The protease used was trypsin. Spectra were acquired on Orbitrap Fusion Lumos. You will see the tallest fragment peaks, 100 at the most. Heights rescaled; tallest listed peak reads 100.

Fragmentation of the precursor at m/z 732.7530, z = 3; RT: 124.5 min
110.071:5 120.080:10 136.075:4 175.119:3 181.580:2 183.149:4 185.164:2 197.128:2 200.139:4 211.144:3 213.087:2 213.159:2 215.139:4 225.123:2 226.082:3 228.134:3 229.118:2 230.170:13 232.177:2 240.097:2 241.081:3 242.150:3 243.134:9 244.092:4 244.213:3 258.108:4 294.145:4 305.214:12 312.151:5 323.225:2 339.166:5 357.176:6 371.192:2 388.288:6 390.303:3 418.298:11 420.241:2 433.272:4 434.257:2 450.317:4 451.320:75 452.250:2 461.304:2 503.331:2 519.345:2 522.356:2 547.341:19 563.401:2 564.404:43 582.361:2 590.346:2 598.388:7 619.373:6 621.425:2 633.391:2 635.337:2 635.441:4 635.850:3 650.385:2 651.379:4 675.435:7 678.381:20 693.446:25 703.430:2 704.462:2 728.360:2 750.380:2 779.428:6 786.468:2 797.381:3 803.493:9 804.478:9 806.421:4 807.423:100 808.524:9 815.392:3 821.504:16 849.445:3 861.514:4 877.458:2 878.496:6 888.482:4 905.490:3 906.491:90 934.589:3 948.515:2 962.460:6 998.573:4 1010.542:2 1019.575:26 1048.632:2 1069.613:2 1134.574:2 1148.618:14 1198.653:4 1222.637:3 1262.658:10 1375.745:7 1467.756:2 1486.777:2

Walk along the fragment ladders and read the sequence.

Charge 3+ and m/z 732.7530 put the neutral mass of the precursor at 2195.237 Da.

For the y series, read from the C-terminus and start from water plus a proton (19.018):
y1 451.320: +432.302 = K(+304.21)
y2 564.404: +113.084 = L/I
y3 693.446: +129.042 = E
y4 821.504: +128.058 = Q
y5 934.589: +113.085 = L/I
y6 1048.632: +114.043 = N
MH+ minus the last y ion: 1147.61 = unidentified residues

b series, read from the N-terminus, starting from a proton (1.007):
b1 418.298: +417.291 = L/I with the terminal +304.21
b2 547.341: +129.043 = E
b3 678.381: +131.040 = M
b4 807.423: +129.042 = E
b5 906.491: +99.068 = V
b6 1019.575: +113.084 = L/I
b7 1148.618: +129.043 = E
b8 1262.658: +114.040 = N
b9 1375.745: +113.087 = L/I

Assigned peptide (+304.21)-LEMEVLENLQELK(+304.21), theoretical mass 2195.237 Da. Caveat: nothing in these steps tells L from I.

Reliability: confident, 99%
Identified fragments: 185.164 internal VL-CO, 200.139 internal NL-CO, 213.159 internal VL, 215.139 internal LE-CO, 225.123 internal LE-H2O, 226.082 internal EN-H2O, 228.134 internal NL, 229.118 internal EV, 240.097 internal QE-H2O, 242.150 internal LQ, 243.134 internal LE, 244.092 internal EN, 258.108 internal QE, 305.214 cleaved tag, 339.166 internal LEN-H2O, 357.176 internal LEN, 371.192 internal LQE, 390.303 a1, 418.298 b1, 451.320 y1, 519.345 a2, 547.341 b2, 564.404 y2, 650.385 a3, 675.435 y3-H2O, 678.381 b3, 693.446 y3, 779.428 a4, 803.493 y4-H2O, 804.478 y4-NH3, 807.423 b4, 821.504 y4, 878.496 a5, 888.482 b5-H2O, 906.491 b5, 934.589 y5, 1019.575 b6, 1048.632 y6, 1148.618 b7, 1262.658 b8, 1375.745 b9, 1486.777 b10-NH3
Another precursor seems to contribute: (+304.21)-M(+15.99)FESFIESVPLFK(+304.21)/3 at m/z 733.41, with 598.388 y2, 728.360 b3, 808.524 y4, 815.392 b4, 962.460 b5